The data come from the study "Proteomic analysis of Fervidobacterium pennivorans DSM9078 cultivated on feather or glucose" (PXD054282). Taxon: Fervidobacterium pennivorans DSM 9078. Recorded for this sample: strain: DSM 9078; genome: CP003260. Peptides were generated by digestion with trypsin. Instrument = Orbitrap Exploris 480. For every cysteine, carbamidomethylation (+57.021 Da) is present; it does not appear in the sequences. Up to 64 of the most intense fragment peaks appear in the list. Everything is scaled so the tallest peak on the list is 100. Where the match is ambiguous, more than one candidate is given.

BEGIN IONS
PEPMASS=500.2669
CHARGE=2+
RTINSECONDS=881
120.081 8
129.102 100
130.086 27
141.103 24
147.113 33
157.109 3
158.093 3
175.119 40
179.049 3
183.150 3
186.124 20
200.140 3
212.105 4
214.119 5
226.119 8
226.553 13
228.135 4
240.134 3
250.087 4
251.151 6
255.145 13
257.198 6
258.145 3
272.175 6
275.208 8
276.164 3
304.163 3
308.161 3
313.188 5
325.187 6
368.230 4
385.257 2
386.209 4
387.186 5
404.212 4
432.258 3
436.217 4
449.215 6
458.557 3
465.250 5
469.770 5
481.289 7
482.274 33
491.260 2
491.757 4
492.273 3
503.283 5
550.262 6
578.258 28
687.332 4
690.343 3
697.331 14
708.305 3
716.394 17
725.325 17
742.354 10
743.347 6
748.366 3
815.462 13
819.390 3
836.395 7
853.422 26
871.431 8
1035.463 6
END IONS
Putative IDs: {"RYEEFKK": "fairly high"}
Modifications: none
Chemical formula: C46H70N12O13
Theoretical neutral mass: 998.5185 Da
Precursor mass error: +0.7 ppm
Intensity explained: 47%
Backbone bonds with an ion: 4 of 6
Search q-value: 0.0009
From protein: Peroxiredoxin (Ferpe_1805, H9UEB5)
Species: Fervidobacterium pennivorans
Observed mass: 998.519 Da
Order taken from the database: R1-E3
Identified fragments:
120.081: imm(F)
129.102: y1-18
130.086: y1-17
147.113: y1
257.198: y2-18
275.208: y2
276.164: y4^2+
449.215: b3
491.260: prec-18^2+
491.757: prec-17^2+
550.262: a4
578.258: b4
697.331: a5
708.305: b5-17
725.325: b5
836.395: b6-17
853.422: b6